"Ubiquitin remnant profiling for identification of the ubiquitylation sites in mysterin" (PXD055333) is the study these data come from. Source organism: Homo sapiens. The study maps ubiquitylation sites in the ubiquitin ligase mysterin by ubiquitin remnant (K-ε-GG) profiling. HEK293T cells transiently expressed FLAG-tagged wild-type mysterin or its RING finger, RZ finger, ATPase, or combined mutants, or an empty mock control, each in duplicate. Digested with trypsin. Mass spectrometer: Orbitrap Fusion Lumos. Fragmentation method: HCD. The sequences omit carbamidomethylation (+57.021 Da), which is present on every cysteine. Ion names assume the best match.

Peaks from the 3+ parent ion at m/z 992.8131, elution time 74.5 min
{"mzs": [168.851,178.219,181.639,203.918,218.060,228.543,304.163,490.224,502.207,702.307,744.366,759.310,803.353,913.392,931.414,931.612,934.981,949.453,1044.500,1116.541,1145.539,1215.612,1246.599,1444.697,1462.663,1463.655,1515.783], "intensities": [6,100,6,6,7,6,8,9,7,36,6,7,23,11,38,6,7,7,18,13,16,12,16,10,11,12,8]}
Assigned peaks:
m/z 218.060: b2
m/z 304.163: y2
m/z 490.224: y4
m/z 502.207: b6
m/z 702.307: y6
m/z 803.353: y7
m/z 913.392: y8-H2O
m/z 931.414: y8
m/z 1044.500: y9
m/z 1116.541: b11
m/z 1145.539: y10
m/z 1215.612: b12
m/z 1246.599: y11
m/z 1462.663: y13
m/z 1463.655: y13 iso1
ID: GCVGGAK[+114.0429]SATIVADLSETTIQTPDGEER [strong, 90%]
Modifications: a diglycine remnant of ubiquitin on K7
Molecular formula: C121H202N36O49S
Monoisotopic mass: 2975.4142 Da
Bonds covered: 13 of 27
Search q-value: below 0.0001
Protein match: Aladin (AAAS, Q9NRG9)
Protein positions: 367-394
Taxon: Homo sapiens
Residues the ladder does not order: G1-C2, V3-A6, K7-I11, A13-L15, S16-E17, P23-D24, G25-E26, E27-R28